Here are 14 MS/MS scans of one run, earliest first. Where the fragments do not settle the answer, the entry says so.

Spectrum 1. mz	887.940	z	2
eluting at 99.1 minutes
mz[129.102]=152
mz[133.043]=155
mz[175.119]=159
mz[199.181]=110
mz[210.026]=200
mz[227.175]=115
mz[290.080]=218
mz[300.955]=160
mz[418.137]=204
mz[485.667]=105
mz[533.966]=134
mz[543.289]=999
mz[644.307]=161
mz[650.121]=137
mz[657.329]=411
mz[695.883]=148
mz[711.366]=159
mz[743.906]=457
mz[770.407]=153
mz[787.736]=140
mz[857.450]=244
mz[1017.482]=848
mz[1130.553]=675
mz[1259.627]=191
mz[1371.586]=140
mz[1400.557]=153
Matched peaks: y5 at 543.289 | y9 at 1017.482 | y10 at 1130.553 | y6 at 657.329 | y8 at 857.450 | int. C(cam)E at 290.080 | int. C(cam)EQ at 418.137 | b5 at 644.307 | y1 at 175.119 | imm. C(cam) at 133.043 | y7 at 770.407 | b2 at 227.175 | a2 at 199.181
Shortlist:
#1 ILC(cam)EQLC(cam)SLNPGVDR with an M+1 precursor (99%)
Formula: C73H124N22O25S2; Organism: Caenorhabditis elegans

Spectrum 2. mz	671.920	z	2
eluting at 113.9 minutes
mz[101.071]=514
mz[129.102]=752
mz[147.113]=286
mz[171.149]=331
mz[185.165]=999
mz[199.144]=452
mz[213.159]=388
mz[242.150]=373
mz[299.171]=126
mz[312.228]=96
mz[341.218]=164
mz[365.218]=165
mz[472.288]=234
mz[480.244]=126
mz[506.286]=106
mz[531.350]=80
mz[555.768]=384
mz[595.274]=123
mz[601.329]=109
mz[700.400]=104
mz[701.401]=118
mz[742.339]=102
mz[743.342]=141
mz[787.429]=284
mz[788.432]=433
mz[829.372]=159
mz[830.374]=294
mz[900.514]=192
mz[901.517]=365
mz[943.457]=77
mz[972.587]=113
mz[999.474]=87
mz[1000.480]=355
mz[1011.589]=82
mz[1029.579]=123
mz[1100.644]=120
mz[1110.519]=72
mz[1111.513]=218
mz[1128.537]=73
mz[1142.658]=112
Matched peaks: y1-H2O at 129.102 | imm. Q at 101.071 | y1 at 147.113 | y10 at 1100.644 | y9 at 972.587 | b9 at 1011.589 | y5 at 531.350
Shortlist:
#1 KIQGWVVSLLAK with an M+1 precursor (80%)

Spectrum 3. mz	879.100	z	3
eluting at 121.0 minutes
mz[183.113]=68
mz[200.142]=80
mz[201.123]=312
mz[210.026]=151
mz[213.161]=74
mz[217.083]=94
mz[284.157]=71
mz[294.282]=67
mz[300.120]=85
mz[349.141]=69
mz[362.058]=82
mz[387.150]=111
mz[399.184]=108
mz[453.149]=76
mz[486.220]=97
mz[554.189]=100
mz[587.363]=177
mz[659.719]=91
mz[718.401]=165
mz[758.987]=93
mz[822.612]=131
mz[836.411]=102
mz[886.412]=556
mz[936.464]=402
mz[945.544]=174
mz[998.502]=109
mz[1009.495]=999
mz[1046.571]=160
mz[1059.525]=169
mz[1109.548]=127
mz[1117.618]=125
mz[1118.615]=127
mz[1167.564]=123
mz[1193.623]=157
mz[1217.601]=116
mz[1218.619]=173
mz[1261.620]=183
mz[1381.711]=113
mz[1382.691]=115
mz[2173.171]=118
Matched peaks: y18^2+ at 1009.495 | y16^2+ at 886.412 | b2 at 201.123 | y5 at 587.363 | y9 at 945.544 | y6 at 718.401 | y10 at 1046.571 | y20^2+ at 1109.548 | y11 13C at 1118.615 | y11 at 1117.618 | y22^2+ at 1217.601 | y13 at 1381.711 | b4-H2O at 399.184 | int. TC(cam)EY at 554.189 | int. TD at 217.083 | b3-H2O at 284.157 | b2-H2O at 183.113
Shortlist:
#1 ISTDTVFVTC(cam)EYTATGGIMGINRK with an M+1 precursor (90%)
Formula: C113H184N30O38S2; Organism: Caenorhabditis elegans

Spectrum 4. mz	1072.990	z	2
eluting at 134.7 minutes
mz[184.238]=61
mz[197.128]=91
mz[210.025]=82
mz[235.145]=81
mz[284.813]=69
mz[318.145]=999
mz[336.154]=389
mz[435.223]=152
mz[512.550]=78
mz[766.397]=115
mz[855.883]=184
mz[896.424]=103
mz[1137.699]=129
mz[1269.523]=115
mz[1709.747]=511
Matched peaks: b3-H2O at 318.145 | y14 at 1709.747 | b3 at 336.154 | b4 at 435.223 | y6 at 766.397 | int. VP at 197.128
Shortlist:
#1 ATYVPVEDNMEEVFNMQK with an M+1 precursor (60%)

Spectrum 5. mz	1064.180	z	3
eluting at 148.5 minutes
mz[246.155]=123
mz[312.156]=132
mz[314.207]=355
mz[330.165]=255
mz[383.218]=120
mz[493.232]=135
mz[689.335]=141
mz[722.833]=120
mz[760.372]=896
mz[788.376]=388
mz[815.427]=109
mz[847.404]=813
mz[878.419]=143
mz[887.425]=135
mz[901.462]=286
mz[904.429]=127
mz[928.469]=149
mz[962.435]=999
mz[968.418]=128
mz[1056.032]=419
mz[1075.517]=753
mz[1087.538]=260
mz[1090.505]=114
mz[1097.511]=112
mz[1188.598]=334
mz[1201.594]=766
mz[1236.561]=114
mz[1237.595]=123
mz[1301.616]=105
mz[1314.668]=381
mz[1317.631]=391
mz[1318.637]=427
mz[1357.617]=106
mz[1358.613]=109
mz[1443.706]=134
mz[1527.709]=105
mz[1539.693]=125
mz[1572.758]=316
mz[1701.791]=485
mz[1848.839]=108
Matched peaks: y8 at 962.435 | y6 at 760.372 | y7 at 847.404 | y9 at 1075.517 | y11 13C at 1318.637 | y11 at 1317.631 | y10 at 1188.598 | b3 at 330.165 | b17-H2O^2+ at 878.419 | b4 at 493.232 | b17^2+ at 887.425 | b3-H2O at 312.156 | b14^2+ at 722.833 | b13 13C at 1358.613 | b13 at 1357.617
Shortlist:
#1 DTLYVIGGHDGTQSLDTVEILDSPSSQWR with an M+1 precursor (85%)
Formula: C138H213N37O50; Organism: Caenorhabditis elegans

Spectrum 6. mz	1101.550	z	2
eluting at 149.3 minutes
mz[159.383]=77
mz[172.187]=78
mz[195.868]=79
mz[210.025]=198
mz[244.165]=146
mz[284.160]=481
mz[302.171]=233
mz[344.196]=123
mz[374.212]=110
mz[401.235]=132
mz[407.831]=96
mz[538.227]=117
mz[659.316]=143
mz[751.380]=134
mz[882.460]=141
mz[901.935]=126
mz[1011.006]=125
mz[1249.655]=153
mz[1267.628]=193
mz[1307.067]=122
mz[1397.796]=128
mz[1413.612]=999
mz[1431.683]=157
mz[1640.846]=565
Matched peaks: y15 at 1640.846 | b3-H2O at 284.160 | b3 at 302.171 | y12 at 1267.628 | b4 at 401.235
Shortlist:
#1 TTVVC(cam)PIYINTGMFDGIATK with an M+1 precursor (60%)

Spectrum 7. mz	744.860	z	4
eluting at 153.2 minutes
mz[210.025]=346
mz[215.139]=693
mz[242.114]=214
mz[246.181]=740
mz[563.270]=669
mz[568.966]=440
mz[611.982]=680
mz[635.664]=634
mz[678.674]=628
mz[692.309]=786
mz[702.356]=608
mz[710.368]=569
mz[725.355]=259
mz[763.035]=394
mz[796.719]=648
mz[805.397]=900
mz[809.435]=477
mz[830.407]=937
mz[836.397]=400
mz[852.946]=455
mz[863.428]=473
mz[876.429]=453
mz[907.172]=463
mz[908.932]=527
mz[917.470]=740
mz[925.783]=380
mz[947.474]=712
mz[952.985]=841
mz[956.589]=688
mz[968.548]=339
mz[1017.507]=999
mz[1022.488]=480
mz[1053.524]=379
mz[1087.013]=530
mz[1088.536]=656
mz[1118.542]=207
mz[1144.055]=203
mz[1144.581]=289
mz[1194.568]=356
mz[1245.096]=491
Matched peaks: y2 at 246.181 | y6 at 710.368 | y19^2+ at 1087.013 | y16^2+ at 908.932 | y18^2+ at 1022.488 | y7 at 809.435 | b16-NH3^2+ at 863.428 | b3-H2O at 242.114 | y10 at 1118.542
Shortlist:
#1 TTGEVTTLENLFHGLEDGDHVTFSEVK with an M+1 precursor (50%)
#2 TTGEVTTLEN(deam)LFHGLEDGDHVTFSEVK (15%)
The extra dalton could be deamidation or an isotope peak.

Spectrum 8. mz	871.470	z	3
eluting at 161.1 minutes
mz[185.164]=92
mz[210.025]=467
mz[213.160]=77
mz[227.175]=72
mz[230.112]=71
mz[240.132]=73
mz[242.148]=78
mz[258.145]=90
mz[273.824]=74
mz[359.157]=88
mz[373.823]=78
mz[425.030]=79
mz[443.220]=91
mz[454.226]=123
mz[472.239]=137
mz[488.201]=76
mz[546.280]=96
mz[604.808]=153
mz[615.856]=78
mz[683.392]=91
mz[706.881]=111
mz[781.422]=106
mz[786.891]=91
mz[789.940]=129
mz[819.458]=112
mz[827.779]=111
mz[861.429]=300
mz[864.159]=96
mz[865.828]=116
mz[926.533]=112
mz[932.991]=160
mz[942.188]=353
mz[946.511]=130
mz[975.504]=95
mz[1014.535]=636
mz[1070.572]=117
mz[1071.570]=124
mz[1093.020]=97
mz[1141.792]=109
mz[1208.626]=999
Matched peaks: y11 at 1208.626 | y8 at 861.429 | y11^2+ at 604.808 | b5 at 472.239 | y14^2+ at 789.940 | b5-H2O at 454.226 | y19^2+ at 1070.572 | b15^2+ at 819.458 | y14-NH3^2+ at 781.422 | int. GTAE at 359.157
Shortlist:
#1 IGTAEIYSVVEKIPHIADC(cam)IVAGR with an M+1 precursor (60%)

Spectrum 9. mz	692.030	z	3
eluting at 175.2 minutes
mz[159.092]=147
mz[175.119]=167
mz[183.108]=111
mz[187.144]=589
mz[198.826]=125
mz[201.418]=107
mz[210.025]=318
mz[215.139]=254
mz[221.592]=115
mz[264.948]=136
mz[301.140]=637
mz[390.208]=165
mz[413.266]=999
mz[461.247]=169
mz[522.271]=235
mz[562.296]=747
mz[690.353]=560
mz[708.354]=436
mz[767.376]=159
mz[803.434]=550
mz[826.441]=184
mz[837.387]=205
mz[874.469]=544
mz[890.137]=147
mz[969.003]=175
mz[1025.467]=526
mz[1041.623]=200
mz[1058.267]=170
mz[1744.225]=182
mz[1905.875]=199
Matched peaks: y6 at 562.296 | y7 at 690.353 | y8 at 803.434 | y9 at 874.469 | y5 at 461.247 | y1 at 175.119 | y4 at 390.208
Shortlist:
#1 EAVSENTIIELAIQTASGAR with an M+1 precursor (60%)
#2 EAVSEN(deam)TIIELAIQTASGAR (30%)
The extra dalton could be deamidation or an isotope peak.
Organism: Caenorhabditis elegans

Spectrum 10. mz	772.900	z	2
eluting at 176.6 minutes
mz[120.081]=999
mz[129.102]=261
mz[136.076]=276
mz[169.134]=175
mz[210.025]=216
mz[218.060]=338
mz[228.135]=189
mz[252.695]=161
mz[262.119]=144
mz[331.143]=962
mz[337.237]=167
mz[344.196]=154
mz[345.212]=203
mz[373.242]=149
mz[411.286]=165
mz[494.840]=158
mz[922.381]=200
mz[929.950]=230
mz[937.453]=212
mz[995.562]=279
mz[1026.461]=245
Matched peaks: imm. F at 120.081 | b3 at 331.143 | b2 at 218.060 | y8 at 995.562 | imm. Y at 136.076 | y1-H2O at 129.102 | y3 at 345.212 | int. LN at 228.135 | int. NF at 262.119
Shortlist:
#1 C(cam)GIFAYLNFLTPK with an M+1 precursor (70%)

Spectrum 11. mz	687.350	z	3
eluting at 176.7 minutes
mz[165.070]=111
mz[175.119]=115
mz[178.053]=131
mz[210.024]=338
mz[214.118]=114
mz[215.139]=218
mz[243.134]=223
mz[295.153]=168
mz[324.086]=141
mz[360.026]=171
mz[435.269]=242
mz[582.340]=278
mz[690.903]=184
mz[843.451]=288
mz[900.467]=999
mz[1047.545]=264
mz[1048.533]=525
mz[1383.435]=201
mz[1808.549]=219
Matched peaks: y7 at 900.467 | y6 at 843.451 | y4 at 582.340 | y8 at 1047.545 | y3 at 435.269 | b2 at 243.134 | a2 at 215.139 | y1 at 175.119 | int. VN at 214.118
Shortlist:
#1 ELVNLSNNQFGNFFIFR with an M+1 precursor (50%)
#2 ELVN(deam)LSNNQFGNFFIFR (15%)
#3 ELVNLSN(deam)NQFGNFFIFR (15%)
#4 ELVNLSNN(deam)QFGNFFIFR (10%)
The extra dalton could be deamidation or an isotope peak.
Organism: Caenorhabditis elegans

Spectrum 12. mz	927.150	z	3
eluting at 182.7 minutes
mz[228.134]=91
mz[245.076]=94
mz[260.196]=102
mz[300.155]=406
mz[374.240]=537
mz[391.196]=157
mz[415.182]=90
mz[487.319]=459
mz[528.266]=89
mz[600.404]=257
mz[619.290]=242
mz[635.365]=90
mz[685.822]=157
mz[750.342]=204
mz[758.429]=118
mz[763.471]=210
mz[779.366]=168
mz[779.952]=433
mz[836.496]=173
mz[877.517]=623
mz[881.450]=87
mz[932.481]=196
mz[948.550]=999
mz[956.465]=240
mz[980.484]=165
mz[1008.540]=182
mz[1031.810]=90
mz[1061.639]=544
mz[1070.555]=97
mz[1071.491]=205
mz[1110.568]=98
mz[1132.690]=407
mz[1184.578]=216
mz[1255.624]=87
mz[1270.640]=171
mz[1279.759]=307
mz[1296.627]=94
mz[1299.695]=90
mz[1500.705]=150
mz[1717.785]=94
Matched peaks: y8 at 948.550 | y7 at 877.517 | y9 at 1061.639 | y3 at 374.240 | y4 at 487.319 | y10 at 1132.690 | b3 at 300.155 | y11 at 1279.759 | y5 at 600.404 | b9 at 956.465 | b11 at 1184.578 | y6 at 763.471 | b14^2+ at 750.342 | int. NYL at 391.196 | b13^2+ at 685.822 | y2 at 260.196 | b16 at 1717.785 | int. DE at 245.076 | int. IN at 228.134 | int. ADID at 415.182 | b5 at 528.266 | b12 at 1255.624
Shortlist:
#1 LADIDKDGQLDADEFALANYLINLK with an M+1 precursor (99%)
Formula: C124H196N30O42

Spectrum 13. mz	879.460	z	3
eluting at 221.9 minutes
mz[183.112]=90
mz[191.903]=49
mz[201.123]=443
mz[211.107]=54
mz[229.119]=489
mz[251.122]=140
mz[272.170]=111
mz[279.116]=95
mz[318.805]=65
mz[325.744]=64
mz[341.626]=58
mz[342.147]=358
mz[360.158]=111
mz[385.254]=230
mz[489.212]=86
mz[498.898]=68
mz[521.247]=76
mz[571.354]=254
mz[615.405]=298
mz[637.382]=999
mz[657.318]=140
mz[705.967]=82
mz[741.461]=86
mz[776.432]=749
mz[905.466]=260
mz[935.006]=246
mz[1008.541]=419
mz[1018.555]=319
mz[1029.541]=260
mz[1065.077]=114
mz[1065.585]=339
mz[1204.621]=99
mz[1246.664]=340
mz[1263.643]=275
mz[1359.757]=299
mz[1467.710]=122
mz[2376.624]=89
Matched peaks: y6 at 776.432 | b2 at 229.119 | a2 at 201.123 | y17^2+ at 1008.541 | b3-H2O at 342.147 | y10 at 1246.664 | y18^2+ 13C at 1065.585 | y8 at 1018.555 | y11 at 1359.757 | y7 at 905.466 | int. MF-CO at 251.122 | y18^2+ at 1065.077 | b3 at 360.158 | int. MF at 279.116 | b4-H2O at 489.212 | b2-H2O at 211.107
Shortlist:
#1 EVMFLGEVEEILDIIEPEQFKK with an M+1 precursor (90%)
Formula: C121H191N25O38S; Organism: Caenorhabditis elegans

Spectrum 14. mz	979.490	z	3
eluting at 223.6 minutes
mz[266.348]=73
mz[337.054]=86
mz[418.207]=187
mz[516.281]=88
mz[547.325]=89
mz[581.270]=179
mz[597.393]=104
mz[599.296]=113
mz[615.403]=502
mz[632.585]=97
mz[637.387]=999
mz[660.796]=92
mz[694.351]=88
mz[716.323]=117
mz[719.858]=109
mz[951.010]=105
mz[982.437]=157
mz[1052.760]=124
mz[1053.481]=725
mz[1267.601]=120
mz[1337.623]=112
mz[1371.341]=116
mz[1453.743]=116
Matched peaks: y8 at 1053.481 | y3 at 418.207 | y4 at 581.270 | y7 at 982.437 | b6 at 599.296 | y11 at 1337.623 | y11-NH3^2+ at 660.796 | y5 at 694.351
Shortlist:
#1 VGQAGWLSSVAASLEAAANVAQC(cam)IYNER with an M+1 precursor (90%)
Formula: C126H199N37O42S; Organism: Caenorhabditis elegans

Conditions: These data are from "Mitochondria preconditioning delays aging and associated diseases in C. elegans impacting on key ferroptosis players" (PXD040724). The sample was sourced from Caenorhabditis elegans. Sample details: material: whole worms; extract: tryptic digest of worm lysate. The protease used was trypsin. Instrument = Q Exactive.